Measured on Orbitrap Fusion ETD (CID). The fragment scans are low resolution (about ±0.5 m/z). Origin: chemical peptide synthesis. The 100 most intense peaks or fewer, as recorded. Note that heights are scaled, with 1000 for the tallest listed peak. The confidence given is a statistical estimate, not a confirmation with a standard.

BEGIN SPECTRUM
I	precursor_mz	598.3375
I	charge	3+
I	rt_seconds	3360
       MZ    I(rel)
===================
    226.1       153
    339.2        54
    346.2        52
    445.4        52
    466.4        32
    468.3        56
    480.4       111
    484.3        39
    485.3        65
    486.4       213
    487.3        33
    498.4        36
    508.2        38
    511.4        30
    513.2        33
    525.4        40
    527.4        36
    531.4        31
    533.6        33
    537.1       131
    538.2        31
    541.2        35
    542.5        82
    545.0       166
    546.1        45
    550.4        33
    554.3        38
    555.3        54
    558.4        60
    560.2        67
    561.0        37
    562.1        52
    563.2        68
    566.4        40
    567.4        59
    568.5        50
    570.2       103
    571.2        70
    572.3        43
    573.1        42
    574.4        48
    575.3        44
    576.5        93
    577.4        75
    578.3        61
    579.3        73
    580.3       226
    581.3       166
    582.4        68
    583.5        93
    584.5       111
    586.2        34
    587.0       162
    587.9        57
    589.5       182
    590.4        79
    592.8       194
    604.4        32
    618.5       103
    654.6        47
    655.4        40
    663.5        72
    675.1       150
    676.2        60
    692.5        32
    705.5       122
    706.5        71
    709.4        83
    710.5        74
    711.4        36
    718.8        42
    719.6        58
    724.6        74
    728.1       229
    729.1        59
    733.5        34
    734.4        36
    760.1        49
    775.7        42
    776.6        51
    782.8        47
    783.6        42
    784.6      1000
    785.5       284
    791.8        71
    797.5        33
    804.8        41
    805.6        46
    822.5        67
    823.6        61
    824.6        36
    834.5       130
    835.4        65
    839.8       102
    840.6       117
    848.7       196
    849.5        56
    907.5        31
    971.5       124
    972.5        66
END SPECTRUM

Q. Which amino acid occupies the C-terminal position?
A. K, lysine.

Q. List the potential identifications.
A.
#1 PQIEQIIHEFLVAQK	high, 99%

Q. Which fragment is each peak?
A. 784.6 is y13^2+, 728.1 is y12^2+, 486.4 is y8^2+, 848.7 is y14^2+, 545.0 is b9^2+, 226.1 is b2, 675.1 is b11^2+, 834.5 is y7, 971.5 is y8, 705.5 is y6, 480.4 is b8^2+, 618.5 is b10^2+, 709.4 is b6, 706.5 is y6 M+1, 822.5 is b7, 972.5 is y8 M+1, 835.4 is y7 M+1, 558.4 is y5, 468.3 is b4, 339.2 is b3, 445.4 is y4, 346.2 is y3

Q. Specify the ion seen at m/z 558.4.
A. The peak at m/z 558.4 is the ion y5, which here means the last 5 residues (LVAQK), charge 1+.

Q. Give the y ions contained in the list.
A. y3, y4, y5, y6, y7, y8, y12, y13 and y14.

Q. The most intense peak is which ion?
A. mz=784.6; ion=y13^2+; description=the last 13 residues (IEQIIHEFLVAQK), charge 2+